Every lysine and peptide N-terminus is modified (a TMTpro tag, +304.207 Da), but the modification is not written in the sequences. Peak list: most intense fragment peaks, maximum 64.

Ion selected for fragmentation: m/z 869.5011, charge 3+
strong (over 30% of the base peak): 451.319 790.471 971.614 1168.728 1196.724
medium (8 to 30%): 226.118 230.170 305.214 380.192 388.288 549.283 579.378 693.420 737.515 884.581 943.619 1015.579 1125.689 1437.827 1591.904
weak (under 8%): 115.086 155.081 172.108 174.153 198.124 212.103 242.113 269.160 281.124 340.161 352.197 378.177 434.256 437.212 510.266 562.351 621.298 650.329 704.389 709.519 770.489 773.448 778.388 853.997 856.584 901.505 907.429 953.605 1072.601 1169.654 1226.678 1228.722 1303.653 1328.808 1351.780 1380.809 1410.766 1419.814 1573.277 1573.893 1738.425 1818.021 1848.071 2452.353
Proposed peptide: KFSPGAPSGPGPQPNQK, very high
PTMs: only the fixed ones
Monoisotopic mass: 2605.4798 Da
Precursor mass error: +0.6 ppm
Intensity explained: 77%
Bonds covered: 13 of 16
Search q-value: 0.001
Protein: Zyxin (Zyx, Q62523)
Precursor neutral mass: 2605.481 Da
Specificity: one end was not made by the enzyme
Marked peaks:
internal-PG: 155.081
internal-PQ-CO: 198.124
internal-PN: 212.103
internal-PQ: 226.118
internal-SPG: 242.113
whole tag: 305.214
internal-QPN: 340.161
internal-PGPQ: 380.192
internal-PQPN: 437.212
y1: 451.319
y2-NH3: 562.351
y2: 579.378
y3: 693.420
a1: 709.519
b1: 737.515
y4-NH3: 773.448
y4: 790.471
a2: 856.584
b2: 884.581
y5-NH3: 901.505
a3: 943.619
b3-H2O: 953.605
b3: 971.614
y6: 1015.579
y7: 1072.601
b5: 1125.689
a6: 1168.728
y8: 1169.654
b6: 1196.724
y9: 1226.678
b8: 1380.809
y11: 1410.766
b9-H2O: 1419.814
b9: 1437.827
b11-H2O: 1573.893
b11: 1591.904

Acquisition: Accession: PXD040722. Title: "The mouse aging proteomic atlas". Species: Mus musculus. Sample conditions: strain: C57BL/6J; genotype: wild type; mixed in run: ages 6, 15, 24 and 30 months. The digestion used trypsin. Mass spectrometer used: Orbitrap Fusion Lumos.